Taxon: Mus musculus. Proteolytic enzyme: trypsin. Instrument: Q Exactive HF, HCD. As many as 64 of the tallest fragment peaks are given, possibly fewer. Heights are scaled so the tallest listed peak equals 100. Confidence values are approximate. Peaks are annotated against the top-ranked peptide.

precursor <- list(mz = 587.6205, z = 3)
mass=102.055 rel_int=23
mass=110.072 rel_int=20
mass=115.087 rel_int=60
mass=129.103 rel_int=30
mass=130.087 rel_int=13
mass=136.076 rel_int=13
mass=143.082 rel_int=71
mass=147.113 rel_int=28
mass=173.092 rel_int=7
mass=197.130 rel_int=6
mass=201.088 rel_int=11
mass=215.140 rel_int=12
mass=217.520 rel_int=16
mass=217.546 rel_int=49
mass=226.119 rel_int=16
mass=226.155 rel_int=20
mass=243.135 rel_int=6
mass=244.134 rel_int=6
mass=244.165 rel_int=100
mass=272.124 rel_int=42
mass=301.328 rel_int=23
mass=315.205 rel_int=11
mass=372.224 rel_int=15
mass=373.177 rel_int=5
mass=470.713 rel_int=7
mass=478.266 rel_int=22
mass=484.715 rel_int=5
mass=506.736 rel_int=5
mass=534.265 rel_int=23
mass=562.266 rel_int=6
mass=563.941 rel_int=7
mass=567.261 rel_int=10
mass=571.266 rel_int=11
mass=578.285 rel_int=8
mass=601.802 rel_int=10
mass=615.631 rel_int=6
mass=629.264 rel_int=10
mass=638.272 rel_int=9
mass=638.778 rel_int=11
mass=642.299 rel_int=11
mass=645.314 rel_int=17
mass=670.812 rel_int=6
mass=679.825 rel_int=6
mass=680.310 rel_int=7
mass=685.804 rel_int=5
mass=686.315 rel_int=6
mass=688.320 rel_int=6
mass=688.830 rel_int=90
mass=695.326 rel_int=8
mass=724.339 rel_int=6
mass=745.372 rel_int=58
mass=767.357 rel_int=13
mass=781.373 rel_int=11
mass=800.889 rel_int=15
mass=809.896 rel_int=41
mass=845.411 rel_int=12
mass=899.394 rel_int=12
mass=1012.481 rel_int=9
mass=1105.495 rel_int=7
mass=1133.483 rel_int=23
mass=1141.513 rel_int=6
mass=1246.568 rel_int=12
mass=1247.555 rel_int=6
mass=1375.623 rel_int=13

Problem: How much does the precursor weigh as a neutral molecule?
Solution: It is 1759.840 Da, since (m/z − 1.00728) × 3 gives that value.

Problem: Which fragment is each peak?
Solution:
102.055 immonium E
110.072 immonium H
115.087 a2
129.103 y1-H2O
130.087 y1-NH3
136.076 immonium Y
143.082 b2
147.113 y1
173.092 int. AE-CO
201.088 int. AE
215.140 int. EL-CO
226.155 y2-H2O
243.135 int. EL
244.165 y2
272.124 b3
315.205 y3
478.266 y4
534.265 b11^2+
563.941 y16^3+
601.802 y11^2+
642.299 b13^2+
645.314 y12^2+
679.825 y13-H2O^2+
688.830 y13^2+
745.372 y14^2+
781.373 y7
800.889 y15-H2O^2+
809.896 y15^2+
845.411 y16^2+

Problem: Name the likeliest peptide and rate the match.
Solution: AAELSSGRHASTDYAPK
How sure: good, 90%